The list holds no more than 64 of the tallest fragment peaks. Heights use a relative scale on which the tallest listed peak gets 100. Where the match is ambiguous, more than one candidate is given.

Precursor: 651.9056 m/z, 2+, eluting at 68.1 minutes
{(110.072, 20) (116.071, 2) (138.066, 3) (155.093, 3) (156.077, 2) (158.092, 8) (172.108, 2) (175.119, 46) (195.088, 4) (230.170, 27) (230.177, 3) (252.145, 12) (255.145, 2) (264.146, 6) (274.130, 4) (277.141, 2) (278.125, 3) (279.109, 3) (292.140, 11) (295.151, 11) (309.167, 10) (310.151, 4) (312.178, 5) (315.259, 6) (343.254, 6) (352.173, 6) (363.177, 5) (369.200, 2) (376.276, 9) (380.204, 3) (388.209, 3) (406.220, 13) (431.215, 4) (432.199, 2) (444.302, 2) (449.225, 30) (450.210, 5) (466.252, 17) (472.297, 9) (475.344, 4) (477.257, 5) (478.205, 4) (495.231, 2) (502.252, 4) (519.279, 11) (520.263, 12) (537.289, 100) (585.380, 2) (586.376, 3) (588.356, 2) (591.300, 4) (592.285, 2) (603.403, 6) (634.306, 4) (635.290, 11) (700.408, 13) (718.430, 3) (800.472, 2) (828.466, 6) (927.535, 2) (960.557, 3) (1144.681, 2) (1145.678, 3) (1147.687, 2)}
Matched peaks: 376.28 -> y(1), 475.34 -> y(2), 603.40 -> y(3), 718.43 -> y(4), 960.56 -> y(6), 343.25 -> b(1), 472.30 -> b(2), 585.38 -> b(3), 700.41 -> b(4), 828.47 -> b(5), 927.54 -> b(6), 586.38 -> y(3)-NH3, 315.26 -> a(1), 444.30 -> a(2), 800.47 -> a(5), 230.17 -> whole tag
Proposed peptide: (tmt)-IELDQVK(tmt) [0.90]
Chemical formula: C53[13C]8H105N11[15N]2O17
Monoisotopic mass: 1301.7960 Da
Bond coverage: 6 of 6
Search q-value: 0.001
Protein: Coiled-coil domain-containing protein 90B, mitochondrial (CCDC90B, Q9GZT6)
Position in protein: 146-152
Taxon: Homo sapiens

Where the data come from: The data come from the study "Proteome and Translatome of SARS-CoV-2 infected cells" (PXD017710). In terms of species, the sample is from Homo sapiens. Methanol/chloroform precipitation, urea lysis, LysC/trypsin digestion, C18 SepPak desalting, TMT labelling, pooling, high-pH reversed-phase fractionation (8 fractions); Q Exactive HF. The sample: run type: fraction series; material: cells; fraction: 4. Digestion was done with trypsin. Precursors were fragmented using HCD; instrument: Q Exactive HF.